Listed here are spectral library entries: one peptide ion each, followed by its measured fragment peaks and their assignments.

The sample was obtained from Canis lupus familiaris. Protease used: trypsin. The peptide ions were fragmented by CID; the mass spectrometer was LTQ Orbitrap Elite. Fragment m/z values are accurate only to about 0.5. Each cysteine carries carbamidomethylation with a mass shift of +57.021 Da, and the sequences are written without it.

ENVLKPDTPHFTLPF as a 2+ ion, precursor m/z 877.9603
325.11 <10> "b_3-H2O";
343.13 <10> "b_3";
456.22 <11> "b_4";
566.34 <8> "b_5-H2O";
640.11 <12> "b_11²⁺";
645.43 <9>;
673.37 <8>;
681.58 <58> "b_6";
690.48 <27> "b_12²⁺";
729.15 <20>;
738.03 <100> "b_13-H2O²⁺";
747.00 <78> "b_13²⁺";
771.24 <10>;
796.51 <13> "b_7";
797.38 <8> "b_7+i";
822.56 <14>;
825.30 <10>;
827.46 <9>;
828.74 <11>;
833.24 <12>;
847.61 <19>;
850.47 <8>;
851.30 <10>;
855.83 <38>;
856.63 <27>;
858.57 <19> "y_7";
859.67 <27>;
860.50 <25>;
867.01 <8>;
868.95 <13> "precursor-H2O²⁺";
909.50 <17>;
928.55 <11>;
959.62 <8> "y_8";
986.64 <9>;
1171.73 <33> "y_10";
1172.73 <17> "y_10+i";
1474.91 <8> "b_13-H2O";
1475.91 <9> "b_13-NH3";
1492.86 <24> "b_13";
1494.00 <18> "b_13+i"
Confidence in the match: almost certain

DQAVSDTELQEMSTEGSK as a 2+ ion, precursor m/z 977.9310
315.16 <19> "b_3";
414.16 <40> "b_4";
521.24 <44> "y_5";
608.31 <56> "y_6";
739.36 <56> "y_7";
793.25 <15>;
841.72 <17>;
846.30 <43> "b_8";
847.65 <37>;
856.45 <23> "y_16²⁺";
868.37 <71> "y_8";
869.44 <16> "y_8+i";
919.04 <16>;
921.83 <16>;
937.97 <54>;
939.58 <21>;
941.21 <33>;
951.12 <39>;
959.62 <100>;
960.50 <62>;
962.60 <17>;
966.18 <17>;
968.56 <17>;
996.47 <70> "y_9";
997.63 <28> "y_9+i";
1087.61 <32> "b_10";
1109.58 <58> "y_10";
1110.35 <23>;
1238.52 <45> "y_11";
1339.66 <37> "y_12";
1340.60 <17> "y_12+i";
1347.61 <38> "b_12";
1348.66 <17> "b_12+i";
1454.67 <24> "y_13";
1523.64 <19> "y_14-H2O";
1541.64 <96> "y_14";
1542.66 <83> "y_14+i";
1640.75 <28> "y_15";
1647.67 <17> "b_15-NH3";
1664.69 <23> "b_15"
Confidence in the match: almost certain

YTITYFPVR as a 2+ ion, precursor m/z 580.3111
192.11 <6>;
237.16 <10> "a_2";
247.11 <14> "b_2-H2O";
265.05 <13> "b_2";
266.12 <8>;
315.22 <10>;
360.19 <30> "b_3-H2O";
361.19 <10> "b_3-H2O+i";
371.22 <34> "y_3";
448.18 <35> "y_7²⁺";
461.22 <20> "b_4-H2O";
479.28 <24> "b_4";
511.23 <9>;
518.26 <100> "y_4";
519.38 <17> "y_4+i";
521.57 <6>;
550.11 <13>;
558.43 <7>;
559.20 <9>;
562.35 <17>;
563.17 <17>;
564.19 <15>;
571.12 <59> "precursor-H2O²⁺";
571.92 <42>;
606.27 <18>;
614.36 <6> "a_5";
624.27 <30> "b_5-H2O";
642.27 <12> "b_5";
659.17 <8>;
681.33 <67> "y_5";
682.51 <20> "y_5+i";
723.89 <7>;
771.26 <10> "b_6-H2O";
772.40 <8>;
782.41 <92> "y_6";
783.43 <35> "y_6+i";
787.10 <11>;
789.44 <9> "b_6";
895.46 <91> "y_7";
896.53 <42> "y_7+i"
Confidence in the match: almost certain